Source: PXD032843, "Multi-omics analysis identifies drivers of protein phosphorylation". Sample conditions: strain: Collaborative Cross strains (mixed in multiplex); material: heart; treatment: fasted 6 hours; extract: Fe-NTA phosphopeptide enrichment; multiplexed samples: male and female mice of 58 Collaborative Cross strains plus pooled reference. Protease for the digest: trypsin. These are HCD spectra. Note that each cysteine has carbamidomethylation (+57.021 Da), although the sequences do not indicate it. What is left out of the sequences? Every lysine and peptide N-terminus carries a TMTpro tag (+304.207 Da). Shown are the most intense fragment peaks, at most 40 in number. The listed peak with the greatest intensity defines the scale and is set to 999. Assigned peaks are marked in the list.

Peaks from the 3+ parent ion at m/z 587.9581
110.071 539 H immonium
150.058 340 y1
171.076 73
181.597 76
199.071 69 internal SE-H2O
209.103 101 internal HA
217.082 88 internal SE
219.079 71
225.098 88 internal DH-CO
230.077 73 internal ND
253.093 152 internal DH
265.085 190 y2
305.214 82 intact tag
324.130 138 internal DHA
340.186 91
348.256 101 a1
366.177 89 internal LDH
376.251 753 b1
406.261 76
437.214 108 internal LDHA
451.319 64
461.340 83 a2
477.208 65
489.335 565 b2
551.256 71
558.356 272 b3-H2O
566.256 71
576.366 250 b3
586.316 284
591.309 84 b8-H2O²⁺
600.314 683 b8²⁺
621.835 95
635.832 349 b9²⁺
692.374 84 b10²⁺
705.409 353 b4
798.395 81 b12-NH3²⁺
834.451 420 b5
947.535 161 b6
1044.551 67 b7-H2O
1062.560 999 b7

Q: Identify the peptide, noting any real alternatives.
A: AISEELDHALNDM
Estimated confidence: confident

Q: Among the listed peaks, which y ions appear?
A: y1 and y2.

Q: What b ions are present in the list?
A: b1, b2, b3, b4, b5, b6, b7, b8, b9 and b10.

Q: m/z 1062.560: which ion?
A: Assignment for m/z 1062.560: b7, i.e. the first 7 residues (AISEELD), charge 1+.